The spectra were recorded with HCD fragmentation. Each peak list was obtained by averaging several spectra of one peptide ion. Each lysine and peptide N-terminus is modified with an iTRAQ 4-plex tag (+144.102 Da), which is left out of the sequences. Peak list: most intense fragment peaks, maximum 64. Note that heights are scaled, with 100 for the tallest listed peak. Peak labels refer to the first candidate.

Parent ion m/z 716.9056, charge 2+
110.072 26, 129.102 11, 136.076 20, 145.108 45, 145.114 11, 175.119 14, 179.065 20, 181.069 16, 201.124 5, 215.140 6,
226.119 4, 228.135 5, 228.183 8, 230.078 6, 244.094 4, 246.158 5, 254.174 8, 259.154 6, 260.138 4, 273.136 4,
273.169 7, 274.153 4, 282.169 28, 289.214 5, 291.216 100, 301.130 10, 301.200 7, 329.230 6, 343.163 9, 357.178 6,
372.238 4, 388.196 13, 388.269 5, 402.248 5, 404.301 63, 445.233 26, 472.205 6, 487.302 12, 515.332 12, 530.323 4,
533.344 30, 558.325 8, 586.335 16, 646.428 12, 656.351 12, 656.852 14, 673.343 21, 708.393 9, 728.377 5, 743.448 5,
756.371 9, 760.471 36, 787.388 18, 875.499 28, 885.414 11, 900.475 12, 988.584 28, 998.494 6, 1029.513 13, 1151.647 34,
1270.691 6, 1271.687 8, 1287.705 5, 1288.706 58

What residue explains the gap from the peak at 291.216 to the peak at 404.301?
Difference 113.085, in line with leucine or isoleucine (L/I) (residue mass 113.084).

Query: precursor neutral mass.
The m/z less the proton mass (1.00728), all multiplied by 2, is 1431.797 Da.

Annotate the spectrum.
291.22 -> y1+ +K, 404.30 -> y2+ +I, 533.34 -> y3+ +E, 646.43 -> y4+ +I, 760.47 -> y5+ +N, 875.50 -> y6+ +D, 988.58 -> y7+ +I, 1151.65 -> y8+ +Y, 282.17 -> b1+ +H, 445.23 -> b2+ +Y, 673.34 -> b4+ +ID, 787.39 -> b5+ +N, 900.48 -> b6+ +I, 1029.51 -> b7+ +E, 515.33 -> y3-H2O+, 743.45 -> y5-NH3+, 254.17 -> a1+, 530.32 -> a3+, 708.39 -> prec-NH3++, 228.14 -> int NI, 230.08 -> int DN, 343.16 -> int IDN, 357.18 -> int NIE, 472.21 -> int DNIE, 110.07 -> imm. H, 136.08 -> imm. Y, 145.11 -> cleaved tag

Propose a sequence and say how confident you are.
* HYIDNIEIK (high)

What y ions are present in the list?
y1, y2, y3, y4, y5, y6, y7 and y8.

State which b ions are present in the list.
b1, b2, b4, b5, b6 and b7.

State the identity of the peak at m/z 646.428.
m/z 646.428 is identified as y4+, representing the last 4 residues (IEIK), charge 1+.